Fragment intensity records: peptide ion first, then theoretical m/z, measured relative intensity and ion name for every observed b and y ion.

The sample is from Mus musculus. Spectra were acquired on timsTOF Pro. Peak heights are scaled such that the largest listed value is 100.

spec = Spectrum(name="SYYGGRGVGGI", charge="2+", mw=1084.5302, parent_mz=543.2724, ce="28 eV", ms2=[(414.1660, 14, "b3"), (528.2089, 14, "b5"), (615.3573, 24, "y7"), (672.3787, 100, "y8"), (684.3100, 12, "b6"), (741.3315, 20, "b7"), (835.4421, 26, "y9"), (840.3999, 18, "b8"), (897.4213, 12, "b9"), (954.4428, 7, "b10")])

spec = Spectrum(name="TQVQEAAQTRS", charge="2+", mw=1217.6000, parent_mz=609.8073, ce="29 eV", ms2=[(329.1819, 100, "b3"), (363.1987, 33, "y3"), (457.2405, 72, "b4"), (491.2572, 46, "y4"), (562.2944, 71, "y5"), (586.2831, 16, "b5"), (633.3315, 79, "y6"), (657.3203, 27, "b6"), (728.3574, 26, "b7"), (762.3741, 41, "y7"), (856.4160, 5, "b8"), (890.4326, 65, "y8"), (989.5010, 55, "y9")])

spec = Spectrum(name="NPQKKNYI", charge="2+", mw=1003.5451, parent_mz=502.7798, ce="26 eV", ms2=[(295.1652, 64, "y2"), (340.1616, 63, "b3"), (409.2082, 64, "y3"), (468.2565, 51, "b4"), (537.3031, 77, "y4"), (596.3515, 31, "b5"), (665.3981, 100, "y5"), (710.3944, 49, "b6"), (793.4567, 69, "y6"), (873.4577, 71, "b7"), (890.5094, 58, "y7")])

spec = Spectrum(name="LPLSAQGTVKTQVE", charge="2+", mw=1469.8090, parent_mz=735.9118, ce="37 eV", ms2=[(324.2282, 73, "b3"), (476.2351, 43, "y4"), (482.2973, 50, "b5"), (604.3301, 59, "y5"), (610.3559, 39, "b6"), (667.3774, 46, "b7"), (703.3985, 100, "y6"), (768.4250, 58, "b8"), (861.4677, 38, "y8"), (867.4935, 35, "b9"), (989.5262, 39, "y9"), (995.5884, 54, "b10"), (1060.5634, 18, "y10"), (1096.6361, 40, "b11")])

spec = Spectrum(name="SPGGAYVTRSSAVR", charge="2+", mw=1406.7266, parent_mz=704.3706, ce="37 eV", ms2=[(299.1350, 44, "b4"), (345.2245, 37, "y3"), (370.1721, 59, "b5"), (432.2565, 36, "y4"), (519.2885, 100, "y5"), (533.2354, 36, "b6"), (632.3038, 24, "b7"), (776.4373, 16, "y7"), (976.4847, 14, "b10")])

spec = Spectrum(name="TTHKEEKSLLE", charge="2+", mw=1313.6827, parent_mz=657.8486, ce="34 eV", ms2=[(340.1616, 74, "b3"), (461.2606, 70, "y4"), (468.2565, 100, "b4"), (589.3555, 49, "y5"), (597.2991, 45, "b5"), (718.3981, 69, "y6"), (726.3417, 54, "b6"), (847.4407, 72, "y7"), (854.4366, 11, "b7"), (941.4687, 78, "b8"), (975.5357, 51, "y8"), (1054.5527, 54, "b9")])

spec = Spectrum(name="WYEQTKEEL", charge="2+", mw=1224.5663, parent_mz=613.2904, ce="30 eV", ms2=[(350.1499, 44, "b2"), (390.1871, 5, "y3"), (479.1925, 71, "b3"), (518.2820, 32, "y4"), (607.2511, 20, "b4"), (619.3297, 26, "y5"), (708.2988, 21, "b5"), (747.3883, 43, "y6"), (836.3937, 10, "b6"), (876.4309, 100, "y7"), (965.4363, 21, "b7"), (1039.4943, 28, "y8"), (1094.4789, 17, "b8")])

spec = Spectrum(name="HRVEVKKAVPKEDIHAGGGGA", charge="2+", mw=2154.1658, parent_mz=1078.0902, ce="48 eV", ms2=[(522.2783, 72, "b4"), (526.2368, 98, "y7"), (621.3467, 100, "b5"), (639.3209, 37, "y8"), (749.4417, 65, "b6"), (1047.6422, 80, "b9")])

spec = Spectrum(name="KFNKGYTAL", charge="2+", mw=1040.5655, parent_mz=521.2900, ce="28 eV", ms2=[(304.1867, 29, "y3"), (390.2136, 66, "b3"), (518.3085, 48, "b4"), (524.2715, 35, "y5"), (575.3300, 27, "b5"), (652.3665, 46, "y6"), (738.3933, 58, "b6"), (766.4094, 59, "y7"), (839.4410, 100, "b7"), (910.4781, 58, "b8"), (913.4778, 47, "y8")])

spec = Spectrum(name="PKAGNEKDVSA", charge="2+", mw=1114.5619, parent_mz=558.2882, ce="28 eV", ms2=[(297.1921, 54, "b3"), (519.2773, 41, "y5"), (597.2991, 42, "b6"), (648.3199, 39, "y6"), (725.3940, 52, "b7"), (819.3843, 24, "y8"), (840.4210, 55, "b8"), (890.4214, 100, "y9"), (939.4894, 48, "b9")])